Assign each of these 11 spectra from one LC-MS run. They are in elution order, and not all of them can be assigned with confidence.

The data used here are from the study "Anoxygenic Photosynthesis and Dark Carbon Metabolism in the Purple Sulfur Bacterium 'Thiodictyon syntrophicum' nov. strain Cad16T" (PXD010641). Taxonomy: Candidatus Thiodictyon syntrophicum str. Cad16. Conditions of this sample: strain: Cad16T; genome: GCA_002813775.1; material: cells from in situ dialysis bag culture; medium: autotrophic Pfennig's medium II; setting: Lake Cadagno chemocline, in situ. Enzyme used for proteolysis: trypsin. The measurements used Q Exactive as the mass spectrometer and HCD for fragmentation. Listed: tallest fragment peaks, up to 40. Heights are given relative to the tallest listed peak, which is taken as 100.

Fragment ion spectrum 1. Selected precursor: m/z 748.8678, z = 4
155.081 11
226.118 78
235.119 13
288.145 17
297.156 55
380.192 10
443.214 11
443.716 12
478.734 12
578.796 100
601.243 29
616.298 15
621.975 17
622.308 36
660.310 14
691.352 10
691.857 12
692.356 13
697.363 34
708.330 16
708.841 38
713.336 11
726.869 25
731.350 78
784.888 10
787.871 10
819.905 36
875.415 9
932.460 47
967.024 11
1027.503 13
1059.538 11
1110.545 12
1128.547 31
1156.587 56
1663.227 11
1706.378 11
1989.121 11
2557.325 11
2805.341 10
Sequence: HPAPDAAAPGAATPQADAPQPPHQPAGEAPR isolated at M+1
Confidence in the match: strong, 90%
Fragment ions: 578.796 y11++, 226.118 int PQ, 731.350 b8, 1156.587 y11, 297.156 int PQA, 932.460 y18++, 819.905 y16++, 622.308 y18+++ M+1, 697.363 y7, 1128.547 b13, 726.869 y14++, 288.145 b3-H2O, 621.975 y18+++, 660.310 b7, 235.119 b2, 1027.503 b12, 692.356 y13++ M+2, 1110.545 b13-H2O, 691.857 y13++ M+1, 443.716 b10++ M+1, 478.734 b11++, 155.081 int PG, 713.336 b8-H2O, 1059.538 y10, 443.214 b10++, 691.352 y13++, 875.415 y17-NH3++

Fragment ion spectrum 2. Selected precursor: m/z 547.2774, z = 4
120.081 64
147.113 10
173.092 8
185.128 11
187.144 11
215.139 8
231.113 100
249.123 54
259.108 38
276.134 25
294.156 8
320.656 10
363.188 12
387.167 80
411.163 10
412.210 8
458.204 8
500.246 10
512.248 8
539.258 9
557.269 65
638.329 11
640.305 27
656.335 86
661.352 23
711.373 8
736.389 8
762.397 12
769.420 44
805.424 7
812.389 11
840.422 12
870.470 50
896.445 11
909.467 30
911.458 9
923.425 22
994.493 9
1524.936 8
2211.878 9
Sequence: EFQATPREEQVTIVGHTDK isolated at M+1
Confidence in the match: strong, 85%
Close rivals: something unlisted (very weak, 15%)
Fragment ions: 656.335 y6, 387.167 b3-H2O, 557.269 y5, 120.081 Imm-F, 249.123 a2, 870.470 y8, 769.420 y7, 259.108 b2-H2O, 640.305 int PREEQ, 276.134 int FQ, 363.188 y3, 187.144 int TI-CO, 638.329 y6-H2O, 500.246 y4, 411.163 int GHTD, 147.113 y1, 539.258 y5-H2O, 173.092 y3-H2O++, 512.248 int PREE, 215.139 int TI, 294.156 int VGH, 458.204 b4-H2O

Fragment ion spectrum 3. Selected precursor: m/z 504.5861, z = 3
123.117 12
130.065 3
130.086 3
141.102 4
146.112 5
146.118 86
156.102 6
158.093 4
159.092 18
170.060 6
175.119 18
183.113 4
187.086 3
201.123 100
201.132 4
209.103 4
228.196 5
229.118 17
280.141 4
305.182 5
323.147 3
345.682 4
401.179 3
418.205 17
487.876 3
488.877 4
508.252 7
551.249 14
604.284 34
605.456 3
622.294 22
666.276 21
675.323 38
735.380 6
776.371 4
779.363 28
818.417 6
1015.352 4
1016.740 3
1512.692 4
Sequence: DLAHANLTAWQDR isolated at M+1
Confidence in the match: very strong, 99%
Fragment ions: 201.123 a2, 675.323 y5, 604.284 y4, 622.294 b6, 175.119 y1, 159.092 Imm-W, 418.205 y3, 229.118 b2, 508.252 b5, 818.417 b8-H2O, 735.380 b7, 209.103 int AH, 776.371 y6, 280.141 int AHA, 158.093 y1-NH3, 401.179 y3-NH3, 323.147 int HAN

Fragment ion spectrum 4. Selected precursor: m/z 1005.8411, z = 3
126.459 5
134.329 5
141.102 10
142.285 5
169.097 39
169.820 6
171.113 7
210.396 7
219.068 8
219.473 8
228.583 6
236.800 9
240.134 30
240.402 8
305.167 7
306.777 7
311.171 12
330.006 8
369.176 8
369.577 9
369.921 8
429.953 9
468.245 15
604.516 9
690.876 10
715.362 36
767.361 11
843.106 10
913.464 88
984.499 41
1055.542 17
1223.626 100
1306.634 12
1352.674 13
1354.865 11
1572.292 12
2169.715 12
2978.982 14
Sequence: VQTLDQQAPQGSAPAVAEPAAAPTPSPTADK isolated at M+1
Confidence in the match: weak, 60%
Close rivals: something unlisted (weak, 40%)
Fragment ions: 1223.626 y13, 913.464 y9, 984.499 y10, 169.097 int AP, 715.362 y7, 240.134 int APA, 1055.542 y11, 468.245 int PAVAE, 1352.674 y14, 311.171 b3-H2O, 1306.634 b13-H2O, 141.102 int AP-CO, 369.176 int AEPA, 171.113 int AV

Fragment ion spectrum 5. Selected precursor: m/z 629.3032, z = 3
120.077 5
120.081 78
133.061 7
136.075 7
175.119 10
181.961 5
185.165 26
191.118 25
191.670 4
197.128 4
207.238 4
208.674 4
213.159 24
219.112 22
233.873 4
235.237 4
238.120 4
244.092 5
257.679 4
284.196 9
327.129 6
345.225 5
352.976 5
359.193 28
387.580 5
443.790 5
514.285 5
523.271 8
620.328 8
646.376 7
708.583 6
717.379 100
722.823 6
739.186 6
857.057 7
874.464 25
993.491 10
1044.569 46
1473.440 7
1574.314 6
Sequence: FAADGTLSEFEPPPNHR isolated at M+1
Confidence in the match: strong, 90%
Fragment ions: 717.379 y6, 120.081 Imm-F, 359.193 y6++, 191.118 a2, 219.112 b2, 993.491 y8, 175.119 y1, 620.328 y5, 523.271 y4, 244.092 int ADG

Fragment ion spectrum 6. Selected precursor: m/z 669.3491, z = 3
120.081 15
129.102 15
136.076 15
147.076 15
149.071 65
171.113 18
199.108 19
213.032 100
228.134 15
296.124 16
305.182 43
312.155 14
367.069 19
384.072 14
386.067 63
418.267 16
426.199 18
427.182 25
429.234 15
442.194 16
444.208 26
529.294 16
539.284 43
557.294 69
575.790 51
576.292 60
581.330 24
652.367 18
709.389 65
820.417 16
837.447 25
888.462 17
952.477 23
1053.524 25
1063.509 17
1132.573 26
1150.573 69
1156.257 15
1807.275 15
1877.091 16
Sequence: QVTDLIGQPTDQGAYITGK isolated at M+1
Confidence in the match: very strong, 99%
Fragment ions: 557.294 b5, 1150.573 y11, 709.389 y7, 576.292 y11++ M+1, 575.790 y11++, 539.284 b5-H2O, 305.182 y3, 444.208 b4, 1132.573 y11-H2O, 1053.524 y10, 837.447 y8, 427.182 b4-NH3, 581.330 y5, 952.477 y9, 199.108 int PT, 652.367 y6, 426.199 b4-H2O, 171.113 int IG, 418.267 y4, 442.194 int QPTD, 820.417 y8-NH3, 129.102 y1-H2O, 228.134 b2, 136.076 Imm-Y, 429.234 int VTDL, 312.155 b3-NH3

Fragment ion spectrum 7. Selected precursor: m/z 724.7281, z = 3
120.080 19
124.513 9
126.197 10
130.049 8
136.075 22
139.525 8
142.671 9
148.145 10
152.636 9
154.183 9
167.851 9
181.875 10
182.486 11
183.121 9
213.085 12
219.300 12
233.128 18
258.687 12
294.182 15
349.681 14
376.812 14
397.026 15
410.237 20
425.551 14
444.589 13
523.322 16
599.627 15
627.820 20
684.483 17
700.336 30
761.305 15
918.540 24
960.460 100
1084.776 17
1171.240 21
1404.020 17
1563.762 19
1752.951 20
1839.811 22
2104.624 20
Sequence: LPQALPVQAPPVPYPGGGEQR isolated at M+1
Confidence in the match: strong, 90%
Fragment ions: 960.460 y9, 700.336 y7, 918.540 b9, 136.075 Imm-Y, 410.237 b4, 523.322 b5, 294.182 int PPV

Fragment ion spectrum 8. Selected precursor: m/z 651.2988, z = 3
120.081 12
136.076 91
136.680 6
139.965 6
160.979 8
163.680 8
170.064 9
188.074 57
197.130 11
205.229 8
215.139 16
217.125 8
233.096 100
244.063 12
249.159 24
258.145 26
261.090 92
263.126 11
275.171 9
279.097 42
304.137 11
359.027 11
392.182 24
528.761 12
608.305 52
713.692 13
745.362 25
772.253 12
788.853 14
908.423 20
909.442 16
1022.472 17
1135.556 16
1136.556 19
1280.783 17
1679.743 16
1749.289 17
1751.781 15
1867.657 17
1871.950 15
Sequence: MELYDYLNYHGFEQK isolated at M+2
Confidence in the match: very strong, 99%
Fragment ions: 233.096 a2, 261.090 b2, 136.076 Imm-Y, 608.305 y5, 279.097 int YD, 258.145 y2-NH3, 745.362 y6, 392.182 int LYD, 908.423 y7, 1136.556 y9 M+1, 1022.472 y8, 1135.556 y9, 788.853 y12++, 120.081 Imm-F, 275.171 y2

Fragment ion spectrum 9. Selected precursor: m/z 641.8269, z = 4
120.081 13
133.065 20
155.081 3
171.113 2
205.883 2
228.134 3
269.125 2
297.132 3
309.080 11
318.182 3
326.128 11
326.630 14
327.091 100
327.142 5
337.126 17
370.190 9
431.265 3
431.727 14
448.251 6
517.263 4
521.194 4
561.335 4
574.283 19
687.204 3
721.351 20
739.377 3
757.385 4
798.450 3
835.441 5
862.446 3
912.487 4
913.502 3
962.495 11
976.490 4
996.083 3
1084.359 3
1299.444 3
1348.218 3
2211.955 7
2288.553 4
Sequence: QVTAAANTIAAIANSGM(+15.99)GALFGPGTDK isolated at M+1
Confidence in the match: weak, 60%
Close rivals: something unlisted (weak, 40%)
Fragment ions: 721.351 y7, 574.283 y6, 120.081 Imm-F, 962.495 y10, 757.385 b8, 517.263 y5, 739.377 b8-H2O, 318.182 int LFG, 228.134 b2

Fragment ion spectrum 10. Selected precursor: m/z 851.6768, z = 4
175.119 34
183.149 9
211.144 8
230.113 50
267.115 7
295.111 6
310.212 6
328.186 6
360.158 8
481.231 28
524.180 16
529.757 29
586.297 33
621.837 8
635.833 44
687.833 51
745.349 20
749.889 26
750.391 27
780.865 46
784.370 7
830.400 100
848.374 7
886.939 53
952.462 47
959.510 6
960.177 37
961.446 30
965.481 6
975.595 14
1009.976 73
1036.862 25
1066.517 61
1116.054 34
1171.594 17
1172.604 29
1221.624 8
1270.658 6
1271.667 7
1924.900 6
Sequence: M(+15.99)FNDPARLPIVIDMIVADTQEERQEALDR isolated at M+2
Confidence in the match: very strong, 99%
Fragment ions: 830.400 y14++, 1009.976 y17++, 1066.517 y18++, 886.939 y15++, 687.833 y11++, 230.113 int TQ, 952.462 y16++, 780.865 y13++, 635.833 b11++, 960.177 y25+++, 1116.054 y19++, 175.119 y1, 586.297 b10++, 961.446 b8, 1172.604 b10 M+1, 529.757 b9++, 481.231 b8++, 750.391 b13++ M+1, 749.889 b13++, 745.349 y12++, 1171.594 b10, 524.180 b4, 183.149 int LP-CO, 360.158 int IDM, 211.144 int LP, 1271.667 b11 M+1, 784.370 b7-CH4SO, 267.115 a2, 848.374 b7, 295.111 b2, 310.212 int PIV, 1270.658 b11, 328.186 int VID

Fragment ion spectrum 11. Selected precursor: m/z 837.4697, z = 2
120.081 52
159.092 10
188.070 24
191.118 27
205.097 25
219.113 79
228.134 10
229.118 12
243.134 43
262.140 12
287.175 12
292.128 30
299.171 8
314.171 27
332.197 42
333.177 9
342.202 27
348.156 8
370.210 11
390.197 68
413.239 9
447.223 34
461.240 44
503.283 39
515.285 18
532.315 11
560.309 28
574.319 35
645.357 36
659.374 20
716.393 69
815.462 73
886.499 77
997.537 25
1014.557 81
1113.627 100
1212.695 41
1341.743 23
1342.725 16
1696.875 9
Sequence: FAIEVVQAVAAAIGADK isolated at M+1
Confidence in the match: very strong, 99%
Fragment ions: 1113.627 y12, 1014.557 y11, 219.113 b2, 886.499 y10, 815.462 y9, 716.393 y8, 390.197 y4, 120.081 Imm-F, 461.240 b4, 243.134 int IE, 332.197 b3, 1212.695 y13, 503.283 y5, 645.357 y7, 574.319 y6, 560.309 b5, 191.118 a2, 342.202 int IEV, 314.171 int AIE, 997.537 y11-NH3, 1341.743 y14, 659.374 b6, 229.118 int EV, 262.140 y2, 370.210 int QAVA, 532.315 a5, 228.134 int VQ, 333.177 y3, 413.239 int AIEV, 299.171 int VQA